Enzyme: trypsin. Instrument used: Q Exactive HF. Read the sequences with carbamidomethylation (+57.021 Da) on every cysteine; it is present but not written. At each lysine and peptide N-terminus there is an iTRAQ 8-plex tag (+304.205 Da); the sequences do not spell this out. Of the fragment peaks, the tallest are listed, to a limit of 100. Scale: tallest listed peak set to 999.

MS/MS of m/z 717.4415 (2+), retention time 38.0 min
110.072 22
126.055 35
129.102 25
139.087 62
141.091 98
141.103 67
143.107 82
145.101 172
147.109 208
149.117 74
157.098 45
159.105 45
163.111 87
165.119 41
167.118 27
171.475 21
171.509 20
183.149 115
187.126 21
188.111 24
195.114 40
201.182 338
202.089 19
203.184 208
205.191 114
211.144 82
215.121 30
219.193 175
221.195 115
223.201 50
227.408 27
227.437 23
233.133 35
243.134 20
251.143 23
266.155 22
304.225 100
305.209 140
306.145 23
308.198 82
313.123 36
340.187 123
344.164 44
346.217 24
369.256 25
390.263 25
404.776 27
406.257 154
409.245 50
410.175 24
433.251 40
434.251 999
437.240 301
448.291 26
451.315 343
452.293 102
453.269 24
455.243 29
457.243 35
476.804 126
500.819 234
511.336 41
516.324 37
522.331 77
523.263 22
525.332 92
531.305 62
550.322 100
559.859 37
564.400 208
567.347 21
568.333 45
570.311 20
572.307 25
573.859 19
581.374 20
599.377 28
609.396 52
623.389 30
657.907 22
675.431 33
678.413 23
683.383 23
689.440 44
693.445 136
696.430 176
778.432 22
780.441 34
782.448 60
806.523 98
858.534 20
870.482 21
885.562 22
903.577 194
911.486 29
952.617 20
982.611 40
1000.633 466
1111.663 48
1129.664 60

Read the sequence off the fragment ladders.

For precursor m/z 717.4415 and charge 2+: neutral mass 1432.868 Da.

y series, read from the C-terminus, beginning at water plus a proton (19.018):
y1 451.315: +432.297 = K(+304.21)
y2 564.400: +113.085 = L/I
y3 693.445: +129.045 = E
y4 806.523: +113.078 = L/I
y5 903.577: +97.054 = P
y6 1000.633: +97.056 = P
Mass difference, last y ion to MH+: 433.24 = E with the terminal +304.21

Beginning at a proton (1.007), read the b ions from the N-terminus:
b1 434.251: +433.244 = E with the terminal +304.21
b2 531.305: +97.054 = P
b? 870.482: +339.177 = a gap, not read here
From the final b ion to the full peptide (MH+, water subtracted): 545.38 = tentatively K(+304.21) + L/I, order unknown

Sequence matched: EPPLELK (theoretical mass 1432.875 Da). Telling L from I takes more than these masses.

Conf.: confident, 99%
Interpreted peaks: y1 = 451.32, y2 = 564.40, y3 = 693.45, y4 = 806.52, y5 = 903.58, y5++ = 452.29, y6 = 1000.63, y6++ = 500.82, b1 = 434.25, b2 = 531.31, b5 = 870.48, y3-H2O = 675.43, y5-H2O = 885.56, y6-H2O = 982.61, a1 = 406.26, int. PLE = 340.19, int. PPLE = 437.24, int. PLEL = 453.27, int. PPLEL = 550.32, tag ion = 305.21